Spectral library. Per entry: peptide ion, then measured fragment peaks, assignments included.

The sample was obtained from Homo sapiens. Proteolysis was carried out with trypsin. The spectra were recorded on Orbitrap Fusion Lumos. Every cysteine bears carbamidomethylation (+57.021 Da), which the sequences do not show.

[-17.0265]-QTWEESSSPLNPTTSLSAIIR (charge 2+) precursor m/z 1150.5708
159.091 15 imm W
175.118 11 y_1
178.217 27
183.872 11
259.091 12 int. EE
288.201 11 y_2
291.941 12
316.128 13 int. WE
374.682 11
399.162 14 b_3
503.106 12
528.209 29 b_4
657.255 17 b_5
1058.618 100 y_10
1172.658 20 y_11
1382.795 86 y_13
1469.837 16 y_14
1470.807 14
1556.868 13 y_15
Estimated confidence: 99%

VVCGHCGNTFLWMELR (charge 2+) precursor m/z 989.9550
158.092 3 y_1-NH3
159.091 4 imm W
164.117 5
167.093 4 int. GH-CO
170.361 2
171.149 13 a_2
175.118 19 y_1
195.087 8 int. GH
199.144 7 b_2
240.027 3
271.174 5 y_2-NH3
288.203 28 y_2
291.182 5
298.098 7 int. HC
327.124 8
337.108 4
355.117 16 int. CGH
359.179 4 b_3
417.245 10 y_3
477.361 3
525.261 26 a_5
548.286 19 y_4
553.255 20 b_5
570.288 3
614.214 5
685.297 8
713.288 13 b_6
734.365 28 y_5
770.310 7 b_7
782.364 24 y_12 2+
811.373 8
814.995 3
847.447 14 y_6
881.890 5 y_14-H2O 2+
882.388 11 y_14-H2O 2+ 13C
884.351 9 b_8
890.890 29 y_14 2+
915.892 3
940.422 7 y_15 2+
981.455 9
981.936 5
994.514 16 y_7
995.535 6
1047.408 4
1095.566 13 y_8
1114.447 5 b_10-H2O
1209.612 16 y_9
1245.552 12 b_11
1266.631 58 y_10
1409.639 8 y_11-NH3
1426.660 100 y_11
1432.974 4
1563.716 10 y_12
1564.700 9
1620.749 18 y_13
1780.766 15 y_14
Estimated confidence: 99%

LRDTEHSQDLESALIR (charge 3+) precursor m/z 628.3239
157.133 33
159.112 22
175.089 9
175.118 41 y_1
185.128 20
212.118 56
216.098 10 int. SQ
240.096 14
243.133 9 int. LE
258.108 10
288.203 13 y_2
316.168 11
325.200 25
331.135 10
353.188 14
362.690 41
376.688 62 b_6 2+
385.219 9 b_3
406.708 10
411.198 25 b_7-H2O 2+
419.714 11
420.204 31 b_7 2+
428.717 16
472.324 12 y_4
475.228 14 b_8-H2O 2+
482.237 9
484.240 9
532.740 16 b_9-H2O 2+
533.245 21 b_9-H2O 2+ 13C
541.746 100 b_9 2+
558.337 17
559.356 61 y_5
587.314 17 a_5
598.288 17 b_10 2+
611.294 10
615.309 76 b_5
622.322 38 parent-H2O 3+
662.808 11 b_11 2+
687.375 16
688.398 67 y_6
697.322 12 b_12-H2O 2+
706.325 9 b_12 2+
724.362 10
732.842 9 b_13-H2O 2+
733.340 11 b_13-H2O 2+ 13C
741.840 9 b_13 2+
742.408 24
752.369 46 b_6
758.412 32
798.390 11 b_14 2+
801.481 55 y_7
821.385 11 b_7-H2O
839.405 12 b_7
853.449 9
870.465 11
887.454 28
916.508 90 y_8
941.503 20
1000.541 41
1027.544 16 y_9-NH3
1044.560 31 y_9
1072.543 28
1113.580 10 y_10-H2O
1131.598 35 y_10
Estimated confidence: 99%

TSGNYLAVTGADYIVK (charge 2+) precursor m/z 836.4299
147.112 29 y_1
147.715 11
159.091 16
159.111 10
161.091 19 a_2
171.075 22 b_2-H2O
175.118 24
175.856 12
178.219 37
186.124 17
189.086 23 b_2
197.127 14
201.124 15
209.090 17
226.118 25
228.100 13 b_3-H2O
235.107 21
240.096 19
243.144 35
244.092 16 int. GAD
248.436 14
254.745 12
259.102 19 int. SGN
263.105 18
268.164 16
315.129 20
332.160 18
338.217 22
356.230 53
360.152 20 b_4
441.264 19
469.250 19
478.191 18
505.215 36
506.195 15
522.320 16
523.210 18 b_5
621.286 16
627.333 24
678.301 22
765.410 38 y_7
791.399 22
819.403 17
866.458 57 y_8
879.982 18
937.460 22
965.527 55 y_9
966.515 40
1028.517 28
1029.503 25
1036.563 83 y_10
1149.646 38 y_11
1185.516 19
1220.649 20
1313.624 44
1317.699 100
Estimated confidence: 99%